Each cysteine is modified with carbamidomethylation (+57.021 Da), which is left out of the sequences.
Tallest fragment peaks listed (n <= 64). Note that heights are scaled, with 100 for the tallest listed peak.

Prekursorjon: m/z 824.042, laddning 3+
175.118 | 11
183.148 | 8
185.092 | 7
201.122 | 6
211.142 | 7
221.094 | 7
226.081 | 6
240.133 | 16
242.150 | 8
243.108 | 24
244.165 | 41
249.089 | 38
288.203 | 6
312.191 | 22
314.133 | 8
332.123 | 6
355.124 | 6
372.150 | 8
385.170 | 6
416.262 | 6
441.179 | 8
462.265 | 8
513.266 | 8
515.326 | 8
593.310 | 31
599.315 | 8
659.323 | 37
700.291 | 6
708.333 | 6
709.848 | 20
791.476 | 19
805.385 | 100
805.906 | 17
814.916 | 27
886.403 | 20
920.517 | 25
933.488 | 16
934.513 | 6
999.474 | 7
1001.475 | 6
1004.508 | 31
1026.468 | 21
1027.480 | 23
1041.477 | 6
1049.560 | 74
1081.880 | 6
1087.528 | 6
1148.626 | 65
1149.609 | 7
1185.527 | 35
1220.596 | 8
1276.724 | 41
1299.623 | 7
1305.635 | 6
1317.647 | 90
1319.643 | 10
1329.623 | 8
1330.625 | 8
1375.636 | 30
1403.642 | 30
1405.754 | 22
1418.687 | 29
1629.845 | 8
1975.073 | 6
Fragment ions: 175.12 y1; 183.15 internal PI-CO; 185.09 b2-CH4SO; 201.12 internal SL; 211.14 internal PI; 221.09 a2; 249.09 b2; 288.20 y2; 312.19 internal PIT; 314.13 internal PTD; 385.17 internal PTDA; 462.27 y4; 513.27 internal PTDAK; 593.31 y5; 659.32 y12^2; 708.33 y6; 709.85 y13^2; 805.39 y7; 805.91 y15-H2O^2; 814.92 y15^2; 933.49 y8; 1001.48 y18^2; 1004.51 y9; 1220.60 y11; 1299.62 y12-H2O; 1317.65 y12; 1418.69 y13
Suggested sequence: M[Oxidation]TGYEDEPITPTDAKPDMSSLR
Probability correct: 99%
Modified residues: oxidation on M1
Chemical formula: C103H164N26O40S2
Calculated mass: 2469.1040 Da
Share of listed intensity explained: 47%
Measured neutral mass: 2469.104 Da
Stretches of unproven order: M1-T2, G3-Y4, E5-E7, P8-I9, T12-D13

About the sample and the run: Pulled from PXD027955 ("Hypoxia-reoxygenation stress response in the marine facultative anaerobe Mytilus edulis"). The specimen is from Mytilus edulis. The sample: material: digestive gland mitochondria; extract: phosphoprotein enrichment; treatment: hypoxia-reoxygenation (10 min anoxia, 15 min reoxygenation). Digestion of the proteins employed trypsin. The instrument in this experiment was Q Exactive.